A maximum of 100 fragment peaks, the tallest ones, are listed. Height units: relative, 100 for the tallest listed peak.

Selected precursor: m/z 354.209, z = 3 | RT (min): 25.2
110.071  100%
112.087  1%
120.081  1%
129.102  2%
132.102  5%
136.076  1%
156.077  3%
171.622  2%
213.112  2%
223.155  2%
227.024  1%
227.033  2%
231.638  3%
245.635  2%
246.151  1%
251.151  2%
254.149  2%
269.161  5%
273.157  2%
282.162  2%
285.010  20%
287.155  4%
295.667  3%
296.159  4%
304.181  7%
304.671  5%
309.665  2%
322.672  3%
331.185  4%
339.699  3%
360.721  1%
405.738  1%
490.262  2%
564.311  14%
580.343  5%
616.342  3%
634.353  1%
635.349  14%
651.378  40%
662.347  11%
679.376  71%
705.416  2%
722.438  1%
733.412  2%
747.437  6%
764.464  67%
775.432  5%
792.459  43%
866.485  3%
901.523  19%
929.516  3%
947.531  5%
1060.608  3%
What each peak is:
132.10,y1
269.16,y2
254.15,b4++
304.67,b5++
679.38,b6
792.46,b7
929.52,b8
251.15,y2-H2O
490.26,b4-NH3
245.64,b4-NH3++
295.67,b5-H2O++
296.16,b5-NH3++
662.35,b6-NH3
331.19,b6-H2O++
775.43,b7-NH3
651.38,a6
764.46,a7
901.52,a8
1060.61,p
110.07,imm. H
112.09,imm. R-NH3
Candidates:
- RRGHTALHL (confidence 99%)
Modified residues: none | Chemical formula: C45H77N19O11 | Theoretical neutral mass: 1059.6050 Da | Matched intensity: 77% | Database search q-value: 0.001 | Taxon: Homo sapiens | Measured neutral mass: 1059.605 Da | Stretches of unproven order: R1-H4

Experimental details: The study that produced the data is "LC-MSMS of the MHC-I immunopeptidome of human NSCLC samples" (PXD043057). Taxon: Homo sapiens. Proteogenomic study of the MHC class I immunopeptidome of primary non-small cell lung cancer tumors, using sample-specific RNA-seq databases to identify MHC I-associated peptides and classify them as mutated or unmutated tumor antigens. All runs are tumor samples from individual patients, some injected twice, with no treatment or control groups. Conditions of this sample: material: lung tumor tissue; clinical group: non-small cell lung carcinoma; extract: MHC class I immunoprecipitation (W6/32), eluted peptides. Data were acquired on peptides that had not been treated with a protease. Instrument: orbitrap.